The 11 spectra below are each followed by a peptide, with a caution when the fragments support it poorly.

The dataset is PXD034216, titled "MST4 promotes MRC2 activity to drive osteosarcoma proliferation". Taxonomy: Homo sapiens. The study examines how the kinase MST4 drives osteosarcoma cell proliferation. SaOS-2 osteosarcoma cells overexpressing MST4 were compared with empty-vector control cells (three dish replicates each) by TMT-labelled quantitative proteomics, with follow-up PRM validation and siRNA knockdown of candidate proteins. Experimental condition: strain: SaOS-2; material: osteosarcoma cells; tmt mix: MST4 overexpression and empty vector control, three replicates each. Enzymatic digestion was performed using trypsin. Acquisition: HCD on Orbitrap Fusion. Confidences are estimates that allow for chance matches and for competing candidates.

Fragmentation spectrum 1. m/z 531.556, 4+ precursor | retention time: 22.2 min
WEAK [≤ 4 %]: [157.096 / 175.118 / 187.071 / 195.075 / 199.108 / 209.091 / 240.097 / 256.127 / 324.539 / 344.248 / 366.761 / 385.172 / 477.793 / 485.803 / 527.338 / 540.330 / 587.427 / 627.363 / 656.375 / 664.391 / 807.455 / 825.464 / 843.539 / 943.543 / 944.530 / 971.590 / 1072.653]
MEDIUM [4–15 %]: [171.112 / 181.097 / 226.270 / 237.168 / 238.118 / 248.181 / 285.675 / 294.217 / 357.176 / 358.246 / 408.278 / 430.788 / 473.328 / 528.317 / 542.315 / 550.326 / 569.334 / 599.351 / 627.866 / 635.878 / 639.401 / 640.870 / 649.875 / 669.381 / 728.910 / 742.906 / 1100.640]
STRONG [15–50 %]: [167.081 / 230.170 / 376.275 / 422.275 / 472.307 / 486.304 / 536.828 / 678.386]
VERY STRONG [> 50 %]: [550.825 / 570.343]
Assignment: [TMT6plex]-K[TMT6plex]QQQEPTGEPS[Dehydrated]PK[TMT6plex] - 85%; other - 15%
Stretches of unproven order: P10-S11
Interpreted peaks: 550.83: b5 2+, 376.28: y1, 486.30: b4 2+, 167.08: internal PS[Dehydrated], 230.17: tag ion, 422.28: b3 2+, 678.39: b8 2+, 473.33: y2, 649.88: b7 2+, 358.25: b2 2+, 639.40: y4, 599.35: b6 2+, 1100.64: b5, 742.91: b9 2+, 238.12: internal PTG-H2O, 181.10: internal PT-H2O, 171.11: internal PT-CO, 237.17: y2 2+, 542.32: b5-NH3 2+, 640.87: b7-H2O 2+, 294.22: b1 2+, 669.38: b8-H2O 2+, 199.11: internal PT, 256.13: internal PTG, 1072.65: a5, 385.17: internal EPTG, 807.46: y6-H2O, 843.54: b3, 187.07: internal GE, 587.43: b1, 825.46: y6, 477.79: b4-NH3 2+

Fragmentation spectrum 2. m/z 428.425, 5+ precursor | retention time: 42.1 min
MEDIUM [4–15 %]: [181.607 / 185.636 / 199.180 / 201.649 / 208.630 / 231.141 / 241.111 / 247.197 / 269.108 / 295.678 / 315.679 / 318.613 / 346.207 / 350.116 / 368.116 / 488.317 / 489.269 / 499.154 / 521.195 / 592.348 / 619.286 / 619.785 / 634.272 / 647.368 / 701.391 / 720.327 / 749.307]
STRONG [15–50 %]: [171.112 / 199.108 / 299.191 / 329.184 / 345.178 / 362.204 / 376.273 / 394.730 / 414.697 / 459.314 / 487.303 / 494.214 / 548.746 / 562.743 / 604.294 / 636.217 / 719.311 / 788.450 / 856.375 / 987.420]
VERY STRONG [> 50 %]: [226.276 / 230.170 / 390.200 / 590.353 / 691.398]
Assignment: [TMT6plex]-C[Carbamidomethyl]VDDHMHLIPTMT[Dehydrated]K[TMT6plex] - 90%
Stretches of unproven order: D4-H5
Interpreted peaks: 590.35: y3, 390.20: b1, 691.40: y4, 230.17: tag ion, 171.11: internal PT-CO, 394.73: y5 2+, 362.20: a1, 788.45: y5, 562.74: b7 2+, 987.42: b6, 604.29: b3, 459.31: y2, 376.27: y1, 856.38: b5, 494.21: b6 2+, 199.11: internal PT, 619.79: b8 2+ isotope, 619.29: b8 2+, 701.39: y10-H2O 2+, 346.21: y4 2+, 489.27: b2, 241.11: internal HM-CO, 295.68: y3 2+, 269.11: internal HM

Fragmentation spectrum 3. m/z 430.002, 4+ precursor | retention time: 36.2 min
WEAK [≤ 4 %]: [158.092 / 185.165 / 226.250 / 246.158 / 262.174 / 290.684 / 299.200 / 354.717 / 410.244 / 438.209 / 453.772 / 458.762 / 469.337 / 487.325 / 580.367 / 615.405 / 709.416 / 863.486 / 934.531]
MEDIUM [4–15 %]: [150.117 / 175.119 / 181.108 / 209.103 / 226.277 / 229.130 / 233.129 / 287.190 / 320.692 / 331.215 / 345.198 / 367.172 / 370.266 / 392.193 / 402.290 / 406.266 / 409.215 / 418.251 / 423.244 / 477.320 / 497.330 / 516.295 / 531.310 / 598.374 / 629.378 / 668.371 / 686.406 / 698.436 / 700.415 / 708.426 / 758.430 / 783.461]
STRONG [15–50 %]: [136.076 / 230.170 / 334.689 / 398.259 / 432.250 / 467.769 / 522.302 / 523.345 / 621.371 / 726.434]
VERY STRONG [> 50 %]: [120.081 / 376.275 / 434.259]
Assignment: [TMT6plex]-PAVTQHAPYFK[TMT6plex] - 99%
Stretches of unproven order: P1-A2
Interpreted peaks: 120.08: immonium F, 376.28: y1, 726.43: b5, 432.25: b6 2+, 136.08: immonium Y, 523.35: y2, 398.26: b2, 230.17: tag ion, 467.77: b7 2+, 497.33: b3, 783.46: y4, 516.30: b8 2+, 370.27: a2, 708.43: b5-H2O, 423.24: b6-H2O 2+, 209.10: internal HA, 367.17: internal TQH, 598.37: b4, 181.11: internal HA-CO, 686.41: y3, 698.44: a5, 934.53: b7, 458.76: b7-H2O 2+, 709.42: b5-NH3, 863.49: b6, 469.34: a3, 262.17: y2 2+, 580.37: b4-H2O, 438.21: internal TQHA

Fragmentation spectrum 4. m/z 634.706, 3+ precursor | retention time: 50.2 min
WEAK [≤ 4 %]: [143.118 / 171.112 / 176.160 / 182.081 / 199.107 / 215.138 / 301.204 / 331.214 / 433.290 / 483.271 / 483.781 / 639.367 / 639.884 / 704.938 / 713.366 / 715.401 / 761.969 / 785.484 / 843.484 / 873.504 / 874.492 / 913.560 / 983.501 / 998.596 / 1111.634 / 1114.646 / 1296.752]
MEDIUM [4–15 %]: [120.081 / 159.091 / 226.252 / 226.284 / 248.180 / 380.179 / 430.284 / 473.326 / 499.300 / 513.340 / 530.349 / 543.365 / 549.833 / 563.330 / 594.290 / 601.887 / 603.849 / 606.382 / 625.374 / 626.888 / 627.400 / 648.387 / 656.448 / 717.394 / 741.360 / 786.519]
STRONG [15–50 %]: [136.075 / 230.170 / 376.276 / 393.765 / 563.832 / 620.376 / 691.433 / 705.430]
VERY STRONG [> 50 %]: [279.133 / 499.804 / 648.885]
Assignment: [TMT6plex]-AGAK[TMT6plex]PDQIGIITPY - 99%
Stretches of unproven order: G2-K4, P5-D6
Interpreted peaks: 648.89: b9 2+, 279.13: y2, 499.80: b6 2+, 563.83: b7 2+, 230.17: tag ion, 705.43: b10 2+, 393.77: b4 2+, 620.38: b8 2+, 136.08: immonium Y, 380.18: y3, 786.52: b4, 182.08: y1, 171.11: internal IG, 639.88: b9-H2O 2+, 1296.75: b9, 199.11: internal TP, 761.97: b11 2+, 143.12: internal IG-CO, 301.20: b1, 215.14: internal IT, 433.29: b5-H2O 2+, 998.60: b6

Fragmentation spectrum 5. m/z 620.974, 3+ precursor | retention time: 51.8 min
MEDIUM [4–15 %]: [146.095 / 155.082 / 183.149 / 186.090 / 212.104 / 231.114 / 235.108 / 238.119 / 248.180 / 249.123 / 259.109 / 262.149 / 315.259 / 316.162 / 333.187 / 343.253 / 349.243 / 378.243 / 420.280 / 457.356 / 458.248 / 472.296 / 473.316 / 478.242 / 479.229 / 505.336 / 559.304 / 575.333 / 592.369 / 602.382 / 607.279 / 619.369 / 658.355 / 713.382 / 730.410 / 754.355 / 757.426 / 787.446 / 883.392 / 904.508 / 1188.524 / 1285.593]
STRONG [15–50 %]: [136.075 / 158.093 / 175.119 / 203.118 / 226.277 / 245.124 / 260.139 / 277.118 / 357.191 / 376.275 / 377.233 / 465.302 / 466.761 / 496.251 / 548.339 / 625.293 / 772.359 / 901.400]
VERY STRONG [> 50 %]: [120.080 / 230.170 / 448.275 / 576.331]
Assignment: [TMT6plex]-FAQPGT[Dehydrated]FEFEYASR - 85%; other - 15%
Stretches of unproven order: T6-F7
Interpreted peaks: 576.33: b3, 120.08: immonium F, 448.28: b2, 230.17: tag ion, 496.25: y4, 377.23: b1, 772.36: y6, 175.12: y1, 901.40: y7, 548.34: a3, 625.29: y5, 136.08: immonium Y, 203.12: internal T[Dehydrated]F-CO, 158.09: y1-NH3, 245.12: y2-NH3, 277.12: internal FE, 883.39: y7-H2O, 349.24: a1, 249.12: internal FE-CO, 231.11: internal T[Dehydrated]F, 420.28: a2, 754.36: y6-H2O, 1188.52: y10, 730.41: b5, 333.19: y3, 607.28: y5-H2O, 1285.59: y11, 262.15: y2, 559.30: b3-NH3, 478.24: y4-H2O, 713.38: b5-NH3, 238.12: internal PGT[Dehydrated], 316.16: y3-NH3, 155.08: internal PG, 479.23: y4-NH3, 235.11: internal YA, 259.11: internal FE-H2O

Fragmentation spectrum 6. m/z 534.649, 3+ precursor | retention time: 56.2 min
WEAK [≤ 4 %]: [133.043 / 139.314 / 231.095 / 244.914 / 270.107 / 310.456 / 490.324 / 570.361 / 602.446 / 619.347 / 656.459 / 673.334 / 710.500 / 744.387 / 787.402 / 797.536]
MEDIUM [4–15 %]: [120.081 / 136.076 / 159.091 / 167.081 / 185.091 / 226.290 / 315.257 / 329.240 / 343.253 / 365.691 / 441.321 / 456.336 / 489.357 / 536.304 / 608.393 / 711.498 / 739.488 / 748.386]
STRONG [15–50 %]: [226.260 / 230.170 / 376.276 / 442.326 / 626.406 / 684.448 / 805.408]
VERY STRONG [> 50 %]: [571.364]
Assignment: [TMT6plex]-ILDILGET[Dehydrated]C[Carbamidomethyl]K[TMT6plex] - 80%; [TMT6plex]-ILDILGE[Dehydrated]TC[Carbamidomethyl]K[TMT6plex] - 10%
Same sequence; the site is what is uncertain.
Interpreted peaks for the first candidate: 571.36: b3, 805.41: y5, 230.17: tag ion, 684.45: b4, 376.28: y1, 343.25: b1, 536.30: y2, 456.34: b2, 315.26: a1, 365.69: y4-H2O 2+, 748.39: y4, 619.35: y3, 797.54: b5, 133.04: immonium C(cam), 787.40: y5-H2O, 270.11: internal GET[Dehydrated]

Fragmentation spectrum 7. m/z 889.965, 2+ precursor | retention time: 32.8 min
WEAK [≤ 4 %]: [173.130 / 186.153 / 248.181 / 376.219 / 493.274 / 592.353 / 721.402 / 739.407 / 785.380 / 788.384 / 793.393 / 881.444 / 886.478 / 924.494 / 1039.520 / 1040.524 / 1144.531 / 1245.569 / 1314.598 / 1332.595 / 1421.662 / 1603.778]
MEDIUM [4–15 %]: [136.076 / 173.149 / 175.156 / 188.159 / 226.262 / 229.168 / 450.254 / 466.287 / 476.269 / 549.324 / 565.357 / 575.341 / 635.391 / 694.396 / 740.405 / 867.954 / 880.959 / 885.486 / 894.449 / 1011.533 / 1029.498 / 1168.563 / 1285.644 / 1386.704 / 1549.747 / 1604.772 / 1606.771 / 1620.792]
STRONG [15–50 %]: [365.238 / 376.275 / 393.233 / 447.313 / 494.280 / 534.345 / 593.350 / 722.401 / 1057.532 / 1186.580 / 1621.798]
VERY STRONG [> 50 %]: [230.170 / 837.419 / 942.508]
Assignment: [TMT6plex]-YTVEN[Deamidated]GYSTSAK[TMT6plex] - 99%
Stretches of unproven order: Y7-S8
Interpreted peaks: 230.17: tag ion, 942.51: y7, 837.42: b5, 393.23: b1, 494.28: b2, 1057.53: y8, 376.28: y1, 365.24: a1, 593.35: b3, 534.35: y3, 447.31: y2, 1186.58: y9, 635.39: y4, 1386.70: y11, 565.36: a3, 466.29: a2, 885.49: y6, 1285.64: y10, 894.45: b6, 880.96: precursor-H2O 2+, 476.27: b2-H2O, 136.08: immonium Y, 1168.56: y9-H2O, 575.34: b3-H2O, 924.49: y7-H2O, 881.44: precursor-NH3 2+, 1144.53: b8, 1245.57: b9, 1040.52: y8-H2O isotope, 1314.60: b10-H2O, 1039.52: y8-H2O

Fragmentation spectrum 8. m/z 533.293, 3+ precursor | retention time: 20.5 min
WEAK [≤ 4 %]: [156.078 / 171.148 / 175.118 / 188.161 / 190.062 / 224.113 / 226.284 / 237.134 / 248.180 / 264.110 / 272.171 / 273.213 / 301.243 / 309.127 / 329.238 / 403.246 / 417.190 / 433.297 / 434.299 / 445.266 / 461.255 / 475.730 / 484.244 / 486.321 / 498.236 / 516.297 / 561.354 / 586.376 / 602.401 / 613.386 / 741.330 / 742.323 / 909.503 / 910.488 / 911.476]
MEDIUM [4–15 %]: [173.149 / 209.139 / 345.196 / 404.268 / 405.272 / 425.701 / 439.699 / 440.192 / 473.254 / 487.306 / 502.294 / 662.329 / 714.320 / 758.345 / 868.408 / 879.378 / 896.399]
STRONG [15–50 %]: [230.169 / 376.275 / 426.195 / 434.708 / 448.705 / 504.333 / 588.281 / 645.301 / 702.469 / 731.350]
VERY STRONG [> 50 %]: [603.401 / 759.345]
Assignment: [TMT6plex]-DQN[Deamidated]GNHVVQK[TMT6plex] - 99%
Stretches of unproven order: none
Interpreted peaks: 759.35: b5, 603.40: y3, 230.17: tag ion, 504.33: y2, 376.28: y1, 448.71: b6 2+, 588.28: b3, 731.35: a5, 702.47: y4, 645.30: b4, 440.19: b6-NH3 2+, 487.31: y2-NH3, 896.40: b6, 345.20: b1, 209.14: internal HV-CO, 879.38: b6-NH3, 473.25: b2, 868.41: a6, 439.70: b6-H2O 2+, 486.32: y2-H2O, 237.13: internal HV, 498.24: b7 2+, 742.32: b5-NH3, 309.13: internal GNH, 741.33: b5-H2O, 586.38: y3-NH3

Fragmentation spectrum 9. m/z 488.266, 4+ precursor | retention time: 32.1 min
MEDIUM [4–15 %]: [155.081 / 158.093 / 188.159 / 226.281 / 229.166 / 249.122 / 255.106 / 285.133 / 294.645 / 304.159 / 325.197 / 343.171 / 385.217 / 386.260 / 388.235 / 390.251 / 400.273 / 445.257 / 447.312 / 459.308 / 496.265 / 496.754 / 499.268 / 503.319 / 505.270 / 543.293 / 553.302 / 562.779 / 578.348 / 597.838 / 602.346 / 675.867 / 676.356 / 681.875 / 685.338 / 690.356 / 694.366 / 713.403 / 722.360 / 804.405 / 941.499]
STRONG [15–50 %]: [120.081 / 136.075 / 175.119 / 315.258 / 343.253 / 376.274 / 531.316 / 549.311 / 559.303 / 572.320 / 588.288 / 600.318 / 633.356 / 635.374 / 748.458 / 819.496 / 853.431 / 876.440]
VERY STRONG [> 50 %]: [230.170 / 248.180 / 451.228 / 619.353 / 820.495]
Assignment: [TMT6plex]-Q[Ammonia-loss]ASTLIDRPAPHFER - 70%; other - 30%
Interpreted peaks: 230.17: tag ion, 451.23: y3, 633.36: b10 2+, 175.12: y1, 120.08: immonium F, 600.32: b4, 588.29: y4, 549.31: b8 2+, 853.43: y7, 572.32: a4, 713.40: b5, 499.27: b3, 505.27: y8 2+, 562.78: y9 2+, 304.16: y2, 685.34: y5, 385.22: internal IDR, 343.17: y5 2+, 681.88: b11 2+, 941.50: b7, 294.65: y4 2+, 496.27: y8-H2O 2+, 675.87: y11 2+, 597.84: b9 2+, 496.75: y8-NH3 2+, 325.20: internal RPA, 158.09: y1-NH3

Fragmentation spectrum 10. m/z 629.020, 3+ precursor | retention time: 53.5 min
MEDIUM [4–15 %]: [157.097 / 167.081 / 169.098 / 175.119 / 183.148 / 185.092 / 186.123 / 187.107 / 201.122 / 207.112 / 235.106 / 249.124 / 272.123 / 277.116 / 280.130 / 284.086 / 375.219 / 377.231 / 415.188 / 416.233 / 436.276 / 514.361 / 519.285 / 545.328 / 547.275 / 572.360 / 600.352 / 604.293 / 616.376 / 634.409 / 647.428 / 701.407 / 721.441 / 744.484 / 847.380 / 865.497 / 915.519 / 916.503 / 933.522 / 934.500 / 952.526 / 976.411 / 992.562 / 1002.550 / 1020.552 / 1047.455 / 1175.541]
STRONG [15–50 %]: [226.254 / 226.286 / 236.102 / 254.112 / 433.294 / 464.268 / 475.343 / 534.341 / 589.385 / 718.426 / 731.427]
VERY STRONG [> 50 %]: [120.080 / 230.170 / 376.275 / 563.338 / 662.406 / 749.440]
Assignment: [TMT6plex]-FSVVSPSSFENVK[TMT6plex] - 99%
Stretches of unproven order: F1-S2, P6-S7
Interpreted peaks: 376.28: y1, 120.08: immonium F, 749.44: b5, 563.34: b3, 662.41: b4, 230.17: tag ion, 589.39: y3, 475.34: y2, 464.27: b2, 718.43: y4, 731.43: b5-H2O, 254.11: internal SPS-H2O, 207.11: internal SF-CO, 185.09: internal SP, 1002.55: b8-H2O, 167.08: internal SP-H2O, 157.10: internal SP-CO, 1020.55: b8, 701.41: y4-NH3, 933.52: b7, 865.50: y5, 277.12: internal FE, 545.33: b3-H2O, 572.36: y3-NH3, 634.41: a4, 187.11: internal SV, 436.28: a2, 272.12: internal SPS, 249.12: internal FE-CO, 915.52: b7-H2O, 721.44: a5, 952.53: y6, 992.56: a8, 169.10: internal SV-H2O, 235.11: internal SF

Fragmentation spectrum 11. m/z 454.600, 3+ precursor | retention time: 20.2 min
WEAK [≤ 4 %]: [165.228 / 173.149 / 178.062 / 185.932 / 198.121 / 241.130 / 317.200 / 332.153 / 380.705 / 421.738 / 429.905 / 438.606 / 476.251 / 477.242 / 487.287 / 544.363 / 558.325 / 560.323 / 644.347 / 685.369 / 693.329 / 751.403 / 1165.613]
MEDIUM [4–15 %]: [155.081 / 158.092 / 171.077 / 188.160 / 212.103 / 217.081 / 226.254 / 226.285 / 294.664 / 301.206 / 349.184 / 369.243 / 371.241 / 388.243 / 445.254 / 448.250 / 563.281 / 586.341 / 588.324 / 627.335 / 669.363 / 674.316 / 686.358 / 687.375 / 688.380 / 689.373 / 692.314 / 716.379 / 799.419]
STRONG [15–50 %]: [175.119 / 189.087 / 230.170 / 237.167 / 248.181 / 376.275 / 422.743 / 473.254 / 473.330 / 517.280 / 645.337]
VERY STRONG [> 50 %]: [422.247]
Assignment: [TMT6plex]-ASEAGATAPK[TMT6plex] as its M+1 isotope - 99%
Stretches of unproven order: none
Interpreted peaks: 473.33: y2, 230.17: tag ion, 376.28: y1, 645.34: b5, 237.17: y2 2+, 517.28: b3, 588.32: b4, 716.38: b6, 688.38: a6, 799.42: b7-H2O, 301.21: b1, 388.24: b2, 627.34: b5-H2O, 544.36: y3, 560.32: a4, 487.29: y8 2+